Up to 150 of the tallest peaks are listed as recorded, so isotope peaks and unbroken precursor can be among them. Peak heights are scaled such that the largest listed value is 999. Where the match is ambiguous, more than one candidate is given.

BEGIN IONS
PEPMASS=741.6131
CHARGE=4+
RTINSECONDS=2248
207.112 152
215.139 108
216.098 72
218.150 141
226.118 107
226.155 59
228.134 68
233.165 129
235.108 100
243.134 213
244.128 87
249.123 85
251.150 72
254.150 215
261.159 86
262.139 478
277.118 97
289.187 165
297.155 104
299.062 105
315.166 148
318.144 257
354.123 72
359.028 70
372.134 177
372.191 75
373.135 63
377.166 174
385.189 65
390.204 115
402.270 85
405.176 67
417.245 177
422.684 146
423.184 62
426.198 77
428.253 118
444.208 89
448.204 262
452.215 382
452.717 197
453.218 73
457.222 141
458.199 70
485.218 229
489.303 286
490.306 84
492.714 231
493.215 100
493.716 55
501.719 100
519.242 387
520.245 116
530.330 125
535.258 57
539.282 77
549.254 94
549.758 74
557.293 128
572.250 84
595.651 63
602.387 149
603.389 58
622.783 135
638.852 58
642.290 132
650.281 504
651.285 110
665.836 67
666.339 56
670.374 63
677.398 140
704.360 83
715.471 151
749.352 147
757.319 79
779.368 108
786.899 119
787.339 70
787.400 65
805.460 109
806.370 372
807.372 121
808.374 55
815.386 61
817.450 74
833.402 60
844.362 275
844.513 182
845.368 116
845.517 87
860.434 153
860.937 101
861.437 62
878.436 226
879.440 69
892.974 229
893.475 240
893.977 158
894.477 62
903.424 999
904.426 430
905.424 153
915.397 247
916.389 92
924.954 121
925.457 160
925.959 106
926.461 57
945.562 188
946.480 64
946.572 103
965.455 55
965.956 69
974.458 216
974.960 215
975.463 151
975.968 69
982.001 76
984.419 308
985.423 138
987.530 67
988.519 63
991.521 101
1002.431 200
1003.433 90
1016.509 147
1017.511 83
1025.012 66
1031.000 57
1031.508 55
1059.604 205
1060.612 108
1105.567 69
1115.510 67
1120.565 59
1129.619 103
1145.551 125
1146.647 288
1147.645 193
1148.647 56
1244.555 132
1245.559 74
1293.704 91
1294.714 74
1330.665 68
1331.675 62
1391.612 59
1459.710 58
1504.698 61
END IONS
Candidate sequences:
- M[Oxidation]SHISTGGGASLEFLEGKELPGVMAADDK 0.99
Mods: oxidation on M1
Mass error: +6.1 ppm
Share of listed intensity explained: 65%
Bond coverage: 22 of 28
Taxon: Roseburia intestinalis
Neutral mass: 2962.423 Da
Order not fixed by the main ion series: M1-H3, T6-G8, G17-K18, D28-K29
Fragment assignments: y(2)+ at 262.14, y(3)+ at 377.17, y(4)+ at 448.20, y(5)+ at 519.24, y(6)+ at 650.28, y(7)+ at 749.35, y(8)+ at 806.37, y(9)+ at 903.42, y(9)++ at 452.22, y(10)+ at 1016.51, y(11)+ at 1145.55, y(13)+ at 1330.67, y(13)++ at 665.84, y(14)+ at 1459.71, y(15)++ at 786.90, y(16)++ at 860.43, y(17)++ at 924.95, y(19)++ at 1025.01, b(3)+ at 372.13, b(4)+ at 485.22, b(5)+ at 572.25, b(8)+ at 787.34, b(9)+ at 844.36, b(9)++ at 422.68, b(10)+ at 915.40, b(10)++ at 458.20, b(11)+ at 1002.43, b(11)++ at 501.72, b(12)+ at 1115.51, b(13)+ at 1244.56, b(13)++ at 622.78, b(14)+ at 1391.61, b(15)+ at 1504.70, b(19)++ at 974.46, b(20)++ at 1031.00, y(2)-H2O+ at 244.13, b(3)-H2O+ at 354.12, b(11)-H2O+ at 984.42, b(11)-H2O++ at 492.71, b(12)-H2O++ at 549.25, b(19)-H2O++ at 965.46, a(4)+ at 457.22, int LE-CO at 215.14, int TGG at 216.10, int FL-CO at 233.17, int LE at 243.13, int EF-CO at 249.12, int HI at 251.15, int PGV at 254.15, int FL at 261.16, int EF at 277.12, int EGK-H2O at 297.16, int EGK at 315.17, int LEF-H2O at 372.19, int AADD at 373.14, int PGVM at 385.19, int LEF at 390.20, int LEGK at 428.25, int EGKE at 444.21, b(9)++ isotope at 423.18, y(9)++ isotope at 452.72, y(9)++ 2nd isotope at 453.22, b(11)-H2O++ isotope at 493.22, b(11)-H2O++ 2nd isotope at 493.72, y(5)+ isotope at 520.25, b(12)-H2O++ isotope at 549.76, y(6)+ isotope at 651.29, y(13)++ isotope at 666.34, y(15)++ isotope at 787.40, y(8)+ isotope at 807.37, y(8)+ 2nd isotope at 808.37, b(9)+ isotope at 845.37, y(16)++ isotope at 860.94, y(16)++ 2nd isotope at 861.44, y(9)+ isotope at 904.43, y(9)+ 2nd isotope at 905.42, y(17)++ isotope at 925.46, y(17)++ 2nd isotope at 925.96, y(17)++ 3rd isotope at 926.46, b(19)-H2O++ isotope at 965.96, b(19)++ isotope at 974.96, b(19)++ 2nd isotope at 975.46, b(19)++ 3rd isotope at 975.97, b(11)-H2O+ isotope at 985.42, b(11)+ isotope at 1003.43, y(10)+ isotope at 1017.51, b(20)++ isotope at 1031.51, b(13)+ isotope at 1245.56, y(13)+ isotope at 1331.68

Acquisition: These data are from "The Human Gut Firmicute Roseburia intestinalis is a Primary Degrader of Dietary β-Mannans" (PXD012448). The sample is from Roseburia intestinalis L1-82. The sample: strain: L1-82; genome: PRJNA30005; medium: YCFA with 0.5% acetylated galactoglucomannan; time: mid-exponential phase. Enzyme used for proteolysis: trypsin. Measured on Q Exactive (HCD).